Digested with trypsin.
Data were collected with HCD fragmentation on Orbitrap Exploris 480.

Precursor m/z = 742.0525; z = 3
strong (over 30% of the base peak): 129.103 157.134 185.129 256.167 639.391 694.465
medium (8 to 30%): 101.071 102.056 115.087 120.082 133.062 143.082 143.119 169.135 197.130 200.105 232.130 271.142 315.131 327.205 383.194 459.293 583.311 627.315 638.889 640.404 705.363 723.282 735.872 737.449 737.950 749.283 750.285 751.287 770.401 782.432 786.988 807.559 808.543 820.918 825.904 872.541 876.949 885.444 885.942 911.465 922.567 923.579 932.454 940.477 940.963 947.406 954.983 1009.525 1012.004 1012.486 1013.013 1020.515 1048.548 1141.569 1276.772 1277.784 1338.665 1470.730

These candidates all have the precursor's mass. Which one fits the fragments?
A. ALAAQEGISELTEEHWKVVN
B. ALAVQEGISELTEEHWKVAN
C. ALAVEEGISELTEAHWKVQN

Option A. Counting the matched b and y ions gives 14 for A, 7 for B and 4 for C.

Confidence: very high, 99%
What each peak is: y1 +N (133.062), y2 +V (232.130), y4 +KV (459.293), y6 +HW (782.432), y7 +E (911.465), y9 +TE (1141.569), y12 +SEL (1470.730), y12^2 (735.872), y14^2 +GI (820.918), y15^2 +E (885.444), y18^2 +AAQ (1020.515), b2 +AL (185.129), b3 +A (256.167), b4 +A (327.205), y16-H2O^2 (940.477), y16-NH3^2 (940.963), y18-NH3^2 (1012.004), a2 (157.134), internal AA-CO (115.087), internal AA (143.082), internal AQ (200.105), internal AAQ (271.142), internal QEG (315.131), immonium Q (101.071), immonium E (102.056), y15^2 isotope (885.942)